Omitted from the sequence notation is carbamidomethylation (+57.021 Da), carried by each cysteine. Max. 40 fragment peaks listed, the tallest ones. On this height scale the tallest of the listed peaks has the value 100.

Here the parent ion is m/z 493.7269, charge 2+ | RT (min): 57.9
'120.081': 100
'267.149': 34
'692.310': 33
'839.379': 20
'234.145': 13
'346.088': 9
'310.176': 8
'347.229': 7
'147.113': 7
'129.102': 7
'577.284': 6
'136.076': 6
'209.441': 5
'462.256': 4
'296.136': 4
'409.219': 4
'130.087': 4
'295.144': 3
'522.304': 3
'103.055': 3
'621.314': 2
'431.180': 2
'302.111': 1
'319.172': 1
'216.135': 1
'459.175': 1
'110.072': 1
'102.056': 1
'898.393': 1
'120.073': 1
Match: FFDDDLSK (confidence 50%) / FFDDDISK (confidence 50%)
Peak identities for the first candidate: F immonium 120.081, y1-H2O 129.102, y1-NH3 130.087, y1 147.113, y2-H2O 216.135, y2 234.145, a2 267.149, b2 295.144, int(DDD) 346.088, y3 347.229, int(DDLS) 431.180, int(DDDL) 459.175, y4 462.256, y5 577.284, y6 692.310, y7 839.379

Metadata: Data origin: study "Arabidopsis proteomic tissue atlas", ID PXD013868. The sample is from Arabidopsis thaliana. Conditions of this sample: strain: Columbia-0; genotype: wild type. The proteins had been digested by trypsin. Spectra from Q Exactive HF, fragmentation method HCD.